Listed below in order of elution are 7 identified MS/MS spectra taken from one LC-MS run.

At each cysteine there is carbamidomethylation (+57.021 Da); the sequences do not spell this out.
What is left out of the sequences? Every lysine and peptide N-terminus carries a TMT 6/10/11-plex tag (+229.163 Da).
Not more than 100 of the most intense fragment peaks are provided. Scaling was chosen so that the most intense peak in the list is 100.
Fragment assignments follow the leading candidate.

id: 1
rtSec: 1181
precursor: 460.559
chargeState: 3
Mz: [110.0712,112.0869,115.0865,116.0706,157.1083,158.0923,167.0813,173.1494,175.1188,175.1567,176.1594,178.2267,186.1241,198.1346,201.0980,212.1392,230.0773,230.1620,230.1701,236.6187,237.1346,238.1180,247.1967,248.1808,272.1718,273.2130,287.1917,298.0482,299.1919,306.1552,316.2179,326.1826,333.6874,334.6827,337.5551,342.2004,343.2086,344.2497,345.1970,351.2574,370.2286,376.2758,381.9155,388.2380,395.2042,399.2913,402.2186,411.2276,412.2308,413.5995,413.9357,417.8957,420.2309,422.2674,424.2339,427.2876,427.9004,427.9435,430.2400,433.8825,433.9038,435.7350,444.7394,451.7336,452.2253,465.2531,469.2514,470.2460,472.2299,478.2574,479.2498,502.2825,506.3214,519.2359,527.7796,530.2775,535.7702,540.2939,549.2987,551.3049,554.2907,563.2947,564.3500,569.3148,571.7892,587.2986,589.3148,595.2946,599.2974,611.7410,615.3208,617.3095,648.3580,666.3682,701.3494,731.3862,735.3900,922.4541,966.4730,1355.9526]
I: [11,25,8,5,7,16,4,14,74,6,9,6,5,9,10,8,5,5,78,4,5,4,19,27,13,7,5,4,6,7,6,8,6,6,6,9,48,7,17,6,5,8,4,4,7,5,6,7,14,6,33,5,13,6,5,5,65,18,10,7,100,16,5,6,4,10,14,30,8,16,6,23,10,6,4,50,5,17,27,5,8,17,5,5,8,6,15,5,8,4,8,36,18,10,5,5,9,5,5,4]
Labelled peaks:
175.1188,y1
343.2086,y3
430.2400,y4
342.2004,y6^2
345.1970,b1
402.2186,b2
530.2775,b4
519.2359,b8^2
157.1083,y1-H2O
158.0923,y1-NH3
326.1826,y3-NH3
412.2308,y4-H2O
569.3148,y5-NH3
666.3682,y6-NH3
333.6874,y6-NH3^2
469.2514,y10-H3PO4^2
599.2974,b5-H3PO4
470.2460,b8-H3PO4^2
554.2907,b10-H3PO4^2
502.2825,a4
427.9004,p-H3PO4^3
112.0869,R-NH3 immonium
230.1701,cleaved tag
ID: DGGAS(ph)PRSPAR
Reliability: very likely, 90%
Other possibilities: DGGASPRS(ph)PAR, long shot, 10%
Modified residues: phosphorylation on S5; Calculated monoisotopic mass: 1378.6557 Da; Taxon: Mus musculus; Order not shown by the fragments: G3-A4, P6-R7, P9-A10

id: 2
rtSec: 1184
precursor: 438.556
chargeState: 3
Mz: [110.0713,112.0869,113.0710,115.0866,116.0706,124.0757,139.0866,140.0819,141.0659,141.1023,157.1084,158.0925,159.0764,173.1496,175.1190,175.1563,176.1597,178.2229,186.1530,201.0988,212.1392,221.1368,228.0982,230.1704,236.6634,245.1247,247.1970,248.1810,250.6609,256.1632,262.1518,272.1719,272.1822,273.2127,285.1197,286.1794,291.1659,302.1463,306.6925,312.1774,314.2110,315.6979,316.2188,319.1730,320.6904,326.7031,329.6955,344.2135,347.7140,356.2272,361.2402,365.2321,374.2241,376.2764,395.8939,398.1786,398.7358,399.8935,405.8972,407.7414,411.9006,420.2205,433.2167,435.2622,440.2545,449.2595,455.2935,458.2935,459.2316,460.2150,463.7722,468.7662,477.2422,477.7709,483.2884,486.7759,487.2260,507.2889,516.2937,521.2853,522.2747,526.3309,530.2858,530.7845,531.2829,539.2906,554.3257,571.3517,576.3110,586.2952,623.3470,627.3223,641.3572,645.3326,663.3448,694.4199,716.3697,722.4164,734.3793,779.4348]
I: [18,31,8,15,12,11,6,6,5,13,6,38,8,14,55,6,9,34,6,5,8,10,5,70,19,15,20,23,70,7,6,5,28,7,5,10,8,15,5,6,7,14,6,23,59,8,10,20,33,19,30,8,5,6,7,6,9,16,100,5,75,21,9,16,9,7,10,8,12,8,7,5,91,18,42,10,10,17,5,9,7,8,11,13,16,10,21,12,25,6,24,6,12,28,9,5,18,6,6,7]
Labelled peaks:
175.1190,y1
262.1518,y2
319.1730,y3
420.2205,y4
477.2422,y5
576.3110,y6
344.2135,b1
250.6609,b2^2
571.3517,b3
286.1794,b3^2
157.1084,y1-H2O
158.0925,y1-NH3
245.1247,y2-NH3
302.1463,y3-NH3
459.2316,y5-H2O
460.2150,y5-NH3
645.3326,y7-H3PO4
716.3697,y8-H3PO4
483.2884,b2-NH3
554.3257,b3-NH3
320.6904,b4-H3PO4^2
398.7358,b6-H3PO4^2
449.2595,b7-H3PO4^2
477.7709,b8-H3PO4^2
521.2853,b9-H3PO4^2
316.2188,a1
405.8972,p-H3PO4^3
141.0659,GT-H2O internal
159.0764,GT internal
112.0869,R-NH3 immonium
230.1704,cleaved tag
ID: NRAS(ph)VGTGSR
Reliability: near certain, 99%
Modified residues: phosphorylation on S4; Calculated monoisotopic mass: 1312.6452 Da; Taxon: Mus musculus; Order not shown by the fragments: none

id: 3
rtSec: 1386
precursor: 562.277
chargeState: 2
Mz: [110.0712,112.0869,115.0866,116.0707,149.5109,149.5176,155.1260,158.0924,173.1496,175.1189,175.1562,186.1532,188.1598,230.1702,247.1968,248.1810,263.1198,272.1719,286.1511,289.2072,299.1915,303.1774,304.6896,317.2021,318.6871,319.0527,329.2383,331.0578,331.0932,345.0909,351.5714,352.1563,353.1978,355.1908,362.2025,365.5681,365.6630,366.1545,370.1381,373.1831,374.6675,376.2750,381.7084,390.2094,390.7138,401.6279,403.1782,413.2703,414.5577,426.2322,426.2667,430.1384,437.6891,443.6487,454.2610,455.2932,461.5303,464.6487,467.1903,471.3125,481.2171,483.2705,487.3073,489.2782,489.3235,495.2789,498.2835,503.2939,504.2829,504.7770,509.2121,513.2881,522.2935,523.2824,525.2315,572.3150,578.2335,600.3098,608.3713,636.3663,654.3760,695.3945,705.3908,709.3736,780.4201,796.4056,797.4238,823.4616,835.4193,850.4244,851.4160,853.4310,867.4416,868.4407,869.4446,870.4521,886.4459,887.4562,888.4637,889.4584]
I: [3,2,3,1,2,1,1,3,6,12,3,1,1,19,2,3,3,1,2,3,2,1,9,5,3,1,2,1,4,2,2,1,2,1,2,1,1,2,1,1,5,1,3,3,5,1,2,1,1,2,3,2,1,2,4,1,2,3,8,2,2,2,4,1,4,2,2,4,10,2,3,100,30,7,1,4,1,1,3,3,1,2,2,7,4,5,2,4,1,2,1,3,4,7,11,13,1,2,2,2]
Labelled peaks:
175.1189,y1
303.1774,y3
390.2094,y4
503.2939,y5
317.2021,b1
454.2610,b2
158.0924,y1-NH3
286.1511,y3-NH3
373.1831,y4-NH3
572.3150,y6-H3PO4
709.3736,y7-H3PO4
355.1908,y7-H3PO4^2
523.2824,b3-H3PO4
636.3663,b4-H3PO4
318.6871,b4-H3PO4^2
362.2025,b5-H3PO4^2
780.4201,b6-H3PO4
390.7138,b6-H3PO4^2
426.2322,b7-H3PO4^2
289.2072,a1
426.2667,a2
513.2881,p-H3PO4^2
110.0712,H immonium
112.0869,R-NH3 immonium
230.1702,cleaved tag
ID: SHS(ph)LSGAR
Reliability: near certain, 99%
Modified residues: phosphorylation on S3; Calculated monoisotopic mass: 1122.5386 Da; Taxon: Mus musculus; Order not shown by the fragments: G6-A7

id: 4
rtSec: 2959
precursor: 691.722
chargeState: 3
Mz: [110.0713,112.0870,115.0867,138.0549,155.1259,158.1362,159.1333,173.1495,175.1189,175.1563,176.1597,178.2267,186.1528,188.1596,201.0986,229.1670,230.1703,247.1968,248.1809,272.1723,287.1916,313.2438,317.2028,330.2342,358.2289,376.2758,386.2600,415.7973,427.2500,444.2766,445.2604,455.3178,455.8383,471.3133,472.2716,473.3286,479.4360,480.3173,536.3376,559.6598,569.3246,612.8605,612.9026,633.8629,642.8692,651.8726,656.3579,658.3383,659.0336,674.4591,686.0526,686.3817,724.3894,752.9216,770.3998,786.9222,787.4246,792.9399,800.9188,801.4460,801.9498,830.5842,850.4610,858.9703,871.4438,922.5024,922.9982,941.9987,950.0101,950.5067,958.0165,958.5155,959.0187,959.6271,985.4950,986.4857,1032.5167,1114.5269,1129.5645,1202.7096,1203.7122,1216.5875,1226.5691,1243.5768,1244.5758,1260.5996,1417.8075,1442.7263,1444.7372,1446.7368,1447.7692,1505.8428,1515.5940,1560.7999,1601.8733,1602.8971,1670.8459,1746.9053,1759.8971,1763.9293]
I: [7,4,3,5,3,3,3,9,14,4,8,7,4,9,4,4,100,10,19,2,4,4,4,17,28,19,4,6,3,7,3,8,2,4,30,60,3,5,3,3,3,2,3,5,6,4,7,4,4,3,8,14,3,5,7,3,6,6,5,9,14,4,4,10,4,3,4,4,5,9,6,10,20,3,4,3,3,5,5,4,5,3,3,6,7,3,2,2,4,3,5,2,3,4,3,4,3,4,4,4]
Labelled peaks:
376.2758,y1
473.3286,y2
830.5842,y3
415.7973,y3^2
959.6271,y4
480.3173,y4^2
1202.7096,y6
1417.8075,y8
752.9216,y9^2
1601.8733,y10
801.4460,y10^2
358.2289,b1
472.2716,b2
569.3246,b3
656.3579,b4
770.3998,b5
871.4438,b6
985.4950,b7
1114.5269,b8
1243.5768,b9
800.9188,b10^2
455.3178,y2-H2O
471.3133,y4-H2O^2
792.9399,y10-NH3^2
330.2342,a1
444.2766,a2
686.0526,p-NH3^3
230.1703,cleaved tag
686.3817,p-NH3^3+i
801.9498,y10^2+i
1203.7122,y6+i
1244.5758,b9+i
ID: QNPSNTNEEKPK
Reliability: near certain, 99%
Modified residues: only the fixed ones; Calculated monoisotopic mass: 2072.1471 Da; Taxon: Mus musculus; Order not shown by the fragments: none

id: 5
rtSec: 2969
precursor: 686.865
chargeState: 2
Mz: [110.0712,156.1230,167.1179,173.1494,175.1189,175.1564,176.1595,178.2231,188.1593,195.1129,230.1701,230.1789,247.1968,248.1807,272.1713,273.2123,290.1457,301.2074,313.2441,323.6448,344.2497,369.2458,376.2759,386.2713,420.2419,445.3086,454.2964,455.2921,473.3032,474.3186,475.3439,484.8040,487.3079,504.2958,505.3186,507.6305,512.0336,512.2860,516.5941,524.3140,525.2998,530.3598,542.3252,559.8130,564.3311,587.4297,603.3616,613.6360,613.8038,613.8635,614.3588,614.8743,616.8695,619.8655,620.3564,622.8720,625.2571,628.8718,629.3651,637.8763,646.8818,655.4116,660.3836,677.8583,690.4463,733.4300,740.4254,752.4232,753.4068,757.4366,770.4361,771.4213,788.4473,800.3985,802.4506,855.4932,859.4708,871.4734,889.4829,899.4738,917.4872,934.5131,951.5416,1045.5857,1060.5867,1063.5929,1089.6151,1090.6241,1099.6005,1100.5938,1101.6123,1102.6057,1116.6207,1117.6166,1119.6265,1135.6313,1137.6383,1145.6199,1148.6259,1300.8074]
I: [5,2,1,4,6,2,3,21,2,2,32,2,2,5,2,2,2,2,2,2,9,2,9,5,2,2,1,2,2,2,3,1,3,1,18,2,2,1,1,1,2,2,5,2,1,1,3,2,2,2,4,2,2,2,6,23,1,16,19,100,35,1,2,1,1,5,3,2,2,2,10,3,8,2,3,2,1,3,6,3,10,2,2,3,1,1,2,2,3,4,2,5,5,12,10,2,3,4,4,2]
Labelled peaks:
376.2759,y1
505.3186,y2
733.4300,y4
386.2713,b1
473.3032,b2
487.3079,y2-H2O
802.4506,y5-H3PO4
889.4829,y6-H3PO4
455.2921,b2-H2O
542.3252,b3-H3PO4
655.4116,b4-H3PO4
770.4361,b5-H3PO4
899.4738,b6-H3PO4
445.3086,a2
637.8763,p-H3PO4^2
677.8583,p-H2O^2
230.1701,cleaved tag
ID: RSS(ph)LDEK
Reliability: very likely, 95%
Modified residues: phosphorylation on S3; Calculated monoisotopic mass: 1371.7165 Da; Taxon: Mus musculus; Order not shown by the fragments: L4-D5

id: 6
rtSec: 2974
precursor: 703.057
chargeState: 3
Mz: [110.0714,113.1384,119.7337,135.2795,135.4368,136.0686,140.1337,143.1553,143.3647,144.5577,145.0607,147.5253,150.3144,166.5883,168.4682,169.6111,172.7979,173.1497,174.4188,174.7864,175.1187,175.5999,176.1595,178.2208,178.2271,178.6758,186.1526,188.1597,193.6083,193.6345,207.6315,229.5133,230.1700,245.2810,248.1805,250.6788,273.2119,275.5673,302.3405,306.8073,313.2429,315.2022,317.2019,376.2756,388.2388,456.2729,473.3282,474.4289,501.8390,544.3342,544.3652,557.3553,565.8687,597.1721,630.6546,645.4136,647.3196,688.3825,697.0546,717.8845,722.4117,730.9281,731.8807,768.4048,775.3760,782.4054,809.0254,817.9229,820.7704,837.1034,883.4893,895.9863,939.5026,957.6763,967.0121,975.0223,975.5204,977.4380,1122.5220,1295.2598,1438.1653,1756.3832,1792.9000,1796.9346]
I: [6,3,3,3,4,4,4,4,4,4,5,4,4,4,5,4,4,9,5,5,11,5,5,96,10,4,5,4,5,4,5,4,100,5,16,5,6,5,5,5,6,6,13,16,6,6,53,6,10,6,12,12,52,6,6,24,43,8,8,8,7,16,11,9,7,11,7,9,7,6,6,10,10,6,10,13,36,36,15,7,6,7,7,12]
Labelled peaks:
376.2756,y1
473.3282,y2
544.3652,y3
645.4136,y4
501.8390,y5^2
565.8687,y6^2
730.9281,y9^2
895.9863,y13^2
317.2019,b1
388.2388,b2
647.3196,b5
775.3760,b6
977.4380,b8
731.8807,b10^2
782.4054,b11^2
817.9229,b12^2
557.3553,y6-NH3^2
722.4117,y9-NH3^2
697.0546,p-H2O^3
688.3825,SDQK internal
230.1700,cleaved tag
ID: SASGDQSDQKTAPK
Reliability: near certain, 99%
Modified residues: only the fixed ones; Calculated monoisotopic mass: 2106.1525 Da; Taxon: Mus musculus; Order not shown by the fragments: S3-D5, S7-D8

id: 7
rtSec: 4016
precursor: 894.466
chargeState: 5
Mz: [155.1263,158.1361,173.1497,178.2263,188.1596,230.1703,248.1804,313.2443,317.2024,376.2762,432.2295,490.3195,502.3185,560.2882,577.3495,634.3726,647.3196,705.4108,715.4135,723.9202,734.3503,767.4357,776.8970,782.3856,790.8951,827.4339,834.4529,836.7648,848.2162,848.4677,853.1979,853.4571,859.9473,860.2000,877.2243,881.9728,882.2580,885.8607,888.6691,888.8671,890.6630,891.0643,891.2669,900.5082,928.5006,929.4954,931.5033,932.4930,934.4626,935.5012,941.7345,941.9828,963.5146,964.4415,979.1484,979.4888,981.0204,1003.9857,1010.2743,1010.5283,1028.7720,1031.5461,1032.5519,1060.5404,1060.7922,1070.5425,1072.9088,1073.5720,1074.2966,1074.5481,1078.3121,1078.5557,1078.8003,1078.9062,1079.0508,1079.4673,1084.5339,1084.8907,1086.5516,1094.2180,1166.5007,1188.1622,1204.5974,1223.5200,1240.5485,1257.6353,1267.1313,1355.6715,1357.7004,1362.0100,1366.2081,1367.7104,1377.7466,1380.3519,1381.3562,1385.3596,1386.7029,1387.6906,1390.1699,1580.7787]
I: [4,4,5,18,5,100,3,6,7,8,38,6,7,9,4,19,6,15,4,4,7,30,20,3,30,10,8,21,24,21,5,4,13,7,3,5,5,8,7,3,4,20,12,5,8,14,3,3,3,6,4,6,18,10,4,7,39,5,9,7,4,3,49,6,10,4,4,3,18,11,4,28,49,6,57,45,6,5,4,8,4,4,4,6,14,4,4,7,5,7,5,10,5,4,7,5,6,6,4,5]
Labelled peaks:
376.2762,y1
490.3195,y2
577.3495,y3
634.3726,y4
705.4108,y5
834.4529,y6
935.5012,y7
1032.5519,y8
723.9202,y10^2
767.4357,y11^2
853.4571,y13^2
881.9728,y14^2
932.4930,y15^2
981.0204,y16^2
1188.1622,y18^2
963.5146,y24^3
317.2024,b1
432.2295,b2
560.2882,b3
647.3196,b4
734.3503,b5
964.4415,b7
1079.4673,b8
1166.5007,b9
1223.5200,b10
1580.7787,b11
790.8951,b11^2
1003.9857,b16^2
836.7648,b19^3
979.1484,b24^3
782.3856,b11-NH3^2
891.0643,p-NH3^5
502.3185,SGK internal
230.1703,cleaved tag
891.2669,p-NH3^5+i
979.4888,b24^3+i
ID: SDQSSTEDSGKPTGGNSGKPTGGDSGKPTEAGSNK
Reliability: near certain, 99%
Modified residues: only the fixed ones; Calculated monoisotopic mass: 4467.2976 Da; Taxon: Mus musculus; Order not shown by the fragments: T6-E7, P12-N16, G18-K19, G23-D24, G26-K27

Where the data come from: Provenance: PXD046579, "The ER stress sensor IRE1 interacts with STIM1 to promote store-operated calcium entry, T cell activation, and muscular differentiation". The sample under study is from Mus musculus. Phosphoproteomic comparison of IRE1 knockout mouse embryonic fibroblasts with knockout cells re-expressing HA-tagged IRE1, grown in 25 mM glucose medium. Biological replicates of both genotypes were TMT-labelled, pooled and analysed in a single multiplexed run after phosphopeptide enrichment. The digesting enzyme was trypsin. Mass spectrometer: Orbitrap Fusion Lumos. Fragmentation method: HCD.